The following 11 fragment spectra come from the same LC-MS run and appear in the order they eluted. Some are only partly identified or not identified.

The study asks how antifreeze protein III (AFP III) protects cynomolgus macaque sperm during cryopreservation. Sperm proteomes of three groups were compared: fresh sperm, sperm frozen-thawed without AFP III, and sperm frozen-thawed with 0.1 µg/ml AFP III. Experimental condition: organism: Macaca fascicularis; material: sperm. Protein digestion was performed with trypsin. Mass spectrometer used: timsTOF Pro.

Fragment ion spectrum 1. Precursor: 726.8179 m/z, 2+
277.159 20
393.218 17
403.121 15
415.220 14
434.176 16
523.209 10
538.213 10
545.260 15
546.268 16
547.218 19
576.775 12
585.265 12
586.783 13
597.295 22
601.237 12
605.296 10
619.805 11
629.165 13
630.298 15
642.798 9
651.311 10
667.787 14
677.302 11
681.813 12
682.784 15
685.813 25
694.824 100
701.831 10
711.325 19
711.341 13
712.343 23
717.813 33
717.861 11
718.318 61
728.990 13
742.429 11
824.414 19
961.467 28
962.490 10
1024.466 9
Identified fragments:
y5	597.295
y6 +N	711.341
y7 +L	824.414
y8 +H	961.467
b4-H2O	403.121
precursor-H2O(2+)	717.813
precursor-NH3(2+)	718.318
Peptide call: ESM[+15.9949]GAHLNAYSTR
Conf.: low

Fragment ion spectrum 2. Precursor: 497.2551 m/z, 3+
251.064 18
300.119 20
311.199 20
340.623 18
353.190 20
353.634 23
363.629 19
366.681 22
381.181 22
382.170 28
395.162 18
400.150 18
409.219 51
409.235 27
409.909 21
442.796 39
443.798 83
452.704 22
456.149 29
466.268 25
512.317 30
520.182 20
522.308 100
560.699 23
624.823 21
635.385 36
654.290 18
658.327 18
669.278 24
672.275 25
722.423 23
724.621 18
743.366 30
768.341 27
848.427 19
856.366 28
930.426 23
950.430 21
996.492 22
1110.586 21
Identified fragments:
y3 +HPR	409.235
y4 +I	522.308
y5 +L	635.385
y6 +S	722.423
y9 +C[+57.0215]GG	996.492
b4	381.181
b6 +IC[+57.0215]	654.290
b8 +GG	768.341
b13(2+)	658.327
b10-H2O	950.430
a4	353.190
Peptide call: SVGHIC[+57.0215]GGSLIHPR
Conf.: high
Backbone bonds with an ion: 8 of 13 | Peptide ends: one end was not made by the enzyme

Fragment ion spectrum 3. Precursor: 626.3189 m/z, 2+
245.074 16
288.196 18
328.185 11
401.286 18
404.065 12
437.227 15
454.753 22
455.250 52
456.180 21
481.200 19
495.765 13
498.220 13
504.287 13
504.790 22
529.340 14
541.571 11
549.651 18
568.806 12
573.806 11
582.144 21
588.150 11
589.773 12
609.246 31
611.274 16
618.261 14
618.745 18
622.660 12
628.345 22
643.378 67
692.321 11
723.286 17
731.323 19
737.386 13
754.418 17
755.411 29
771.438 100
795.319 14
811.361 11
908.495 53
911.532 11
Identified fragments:
y3 +ILR	401.286
y4 +Q	529.340
y5 +N	643.378
y6 +Q	771.438
y7 +H	908.495
y7(2+)	454.753
y8(2+) +V	504.287
y9(2+) +E	568.806
b2 +DE	245.074
b4 +VH	481.200
y6-NH3	754.418
Peptide call: DEVHQNQILR
Conf.: high
Backbone bonds with an ion: 7 of 9 | Peptide ends: one end was not made by the enzyme

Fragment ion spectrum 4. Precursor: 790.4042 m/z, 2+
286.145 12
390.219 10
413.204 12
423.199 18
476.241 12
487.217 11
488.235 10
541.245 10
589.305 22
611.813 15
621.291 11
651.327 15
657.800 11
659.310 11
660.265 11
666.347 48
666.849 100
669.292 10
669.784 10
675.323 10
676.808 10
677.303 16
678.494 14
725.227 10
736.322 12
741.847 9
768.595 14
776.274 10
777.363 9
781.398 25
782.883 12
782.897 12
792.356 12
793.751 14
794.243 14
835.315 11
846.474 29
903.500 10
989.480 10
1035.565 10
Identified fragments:
y7	846.474
y8 +G	903.500
y10(2+) +HH	589.305
y12(2+) +PG	666.347
b6	677.303
y2-NH3	286.145
b6-H2O	659.310
precursor-H2O(2+)	781.398
Peptide call: TFPGHHGPVYALQR
Conf.: medium

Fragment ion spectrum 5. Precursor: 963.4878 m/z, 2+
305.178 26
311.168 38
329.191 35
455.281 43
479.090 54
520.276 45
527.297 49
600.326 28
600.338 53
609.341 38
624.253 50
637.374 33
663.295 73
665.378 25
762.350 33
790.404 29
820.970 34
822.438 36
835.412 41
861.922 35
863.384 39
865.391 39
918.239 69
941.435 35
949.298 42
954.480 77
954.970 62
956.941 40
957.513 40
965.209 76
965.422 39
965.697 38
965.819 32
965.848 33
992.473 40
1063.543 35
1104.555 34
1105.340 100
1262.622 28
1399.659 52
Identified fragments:
y3 +TGK	305.178
y6 +NED	663.295
y7 +V	762.350
y8 +T	863.384
y10 +IQ	1104.555
y12 +GT	1262.622
y13 +H	1399.659
b9	822.438
b17(2+)	861.922
y15-H2O(2+)	790.404
b4-H2O	311.168
precursor-H2O(2+)	954.480
precursor-NH3(2+)	954.970
Peptide call: VGTAVVHGTIQTVNEDTGK
Conf.: medium

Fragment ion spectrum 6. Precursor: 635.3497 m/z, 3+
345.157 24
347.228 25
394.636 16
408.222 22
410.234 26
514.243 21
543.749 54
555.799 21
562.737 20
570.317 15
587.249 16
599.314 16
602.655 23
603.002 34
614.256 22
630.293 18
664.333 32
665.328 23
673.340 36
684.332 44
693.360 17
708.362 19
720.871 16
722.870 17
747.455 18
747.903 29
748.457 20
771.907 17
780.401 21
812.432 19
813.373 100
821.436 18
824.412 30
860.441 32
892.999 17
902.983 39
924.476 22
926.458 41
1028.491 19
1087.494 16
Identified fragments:
y3 +TVK	347.228
y7	747.455
y10(2+) +EPH	555.799
y11(2+) +S	599.314
y14(2+) +PSL	747.903
y18(2+)	902.983
b5	410.234
b14(2+)	673.340
b14-H2O(2+)	664.333
b15-H2O(2+)	720.871
int(PSLSE)	514.243
Peptide call: VGGLT[-18.0106]PSLSEPHSTLVTVK
Conf.: very low

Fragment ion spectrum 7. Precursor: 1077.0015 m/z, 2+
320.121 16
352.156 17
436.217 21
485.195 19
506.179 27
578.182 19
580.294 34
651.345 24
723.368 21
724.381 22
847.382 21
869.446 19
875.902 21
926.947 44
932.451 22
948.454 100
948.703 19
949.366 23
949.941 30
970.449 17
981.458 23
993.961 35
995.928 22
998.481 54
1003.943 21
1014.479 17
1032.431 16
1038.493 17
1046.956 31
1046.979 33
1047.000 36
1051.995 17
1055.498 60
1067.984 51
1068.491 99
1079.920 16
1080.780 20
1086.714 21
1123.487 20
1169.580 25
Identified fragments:
y5	580.294
y6 +A	651.345
y8 +FA	869.446
y9 +E	998.481
y10 +K[+43.0058]	1169.580
y17(2+)	948.454
b18(2+)	1003.943
y9-NH3	981.458
precursor-H2O(2+)	1067.984
precursor-NH3(2+)	1068.491
int(PGSNE)	485.195
Peptide call: QEPGSNEEIK[+43.0058]EFAAGYNVK
Conf.: low

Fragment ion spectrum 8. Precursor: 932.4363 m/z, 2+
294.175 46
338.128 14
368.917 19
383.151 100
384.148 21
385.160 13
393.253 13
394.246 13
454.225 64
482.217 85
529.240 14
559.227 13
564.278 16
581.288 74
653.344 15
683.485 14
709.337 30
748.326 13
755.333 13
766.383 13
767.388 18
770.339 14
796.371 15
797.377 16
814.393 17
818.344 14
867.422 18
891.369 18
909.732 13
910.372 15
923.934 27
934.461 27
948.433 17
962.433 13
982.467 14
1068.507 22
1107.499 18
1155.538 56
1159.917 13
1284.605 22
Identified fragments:
y2 +FK	294.175
y3 +V	393.253
y6 +NQM	766.383
y7 +T	867.422
y9 +SN	1068.507
y10 +S	1155.538
b4	383.151
b5 +V	482.217
b6 +V	581.288
b7 +Q	709.337
b8 +S	796.371
y14-NH3(2+)	797.377
a5	454.225
precursor-NH3(2+)	923.934
Peptide call: VN[-17.0265]GEVVQSSNTNQMVFK
Conf.: medium

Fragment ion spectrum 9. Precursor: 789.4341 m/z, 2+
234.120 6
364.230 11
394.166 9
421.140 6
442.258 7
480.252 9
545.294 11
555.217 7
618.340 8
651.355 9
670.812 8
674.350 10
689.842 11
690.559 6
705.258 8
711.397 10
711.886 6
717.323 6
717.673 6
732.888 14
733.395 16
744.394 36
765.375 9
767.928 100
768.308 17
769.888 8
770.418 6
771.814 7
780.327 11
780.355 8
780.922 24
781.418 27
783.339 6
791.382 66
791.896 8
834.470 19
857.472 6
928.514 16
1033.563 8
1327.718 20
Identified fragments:
y5	545.294
y7 +AQ	744.394
y8 +I	857.472
y9 +A	928.514
y12 +LDK[+43.0058]	1327.718
y13(2+) +H	732.888
b3 +LHL	364.230
b7	834.470
b9 +AQ	1033.563
precursor-NH3(2+)	780.922
y13(2+) iso1	733.395
precursor-NH3(2+) iso1	781.418
Peptide call: LHLDK[+43.0058]AIAQLAADR
Conf.: fairly high
Backbone bonds with an ion: 7 of 13

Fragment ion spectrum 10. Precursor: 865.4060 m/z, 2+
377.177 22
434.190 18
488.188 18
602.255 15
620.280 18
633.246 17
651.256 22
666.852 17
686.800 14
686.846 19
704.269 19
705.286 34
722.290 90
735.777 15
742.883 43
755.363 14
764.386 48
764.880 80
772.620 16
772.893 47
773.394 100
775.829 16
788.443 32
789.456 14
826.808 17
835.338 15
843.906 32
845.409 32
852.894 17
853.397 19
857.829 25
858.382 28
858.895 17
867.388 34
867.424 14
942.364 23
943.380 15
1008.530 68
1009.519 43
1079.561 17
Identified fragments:
y6	788.443
y8 +GY	1008.530
y9 +A	1079.561
y13(2+)	764.386
b6	651.256
b7 +A	722.290
b6-H2O	633.246
Peptide call: SDPTSYAGYIEDLK[+43.0058]K
Conf.: very low

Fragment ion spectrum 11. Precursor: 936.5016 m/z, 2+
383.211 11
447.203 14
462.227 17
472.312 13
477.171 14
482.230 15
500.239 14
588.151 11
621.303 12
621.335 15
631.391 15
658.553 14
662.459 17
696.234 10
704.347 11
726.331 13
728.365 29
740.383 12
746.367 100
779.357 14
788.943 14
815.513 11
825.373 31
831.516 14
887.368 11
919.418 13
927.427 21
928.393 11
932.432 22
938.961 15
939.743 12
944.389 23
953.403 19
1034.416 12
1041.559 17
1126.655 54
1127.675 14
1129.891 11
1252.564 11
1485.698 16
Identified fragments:
y10	1126.655
b7	746.367
b7-H2O	728.365
int(PQAQPV)	621.335
Peptide call: PSVFSEVPQAQPVLVFK
Conf.: low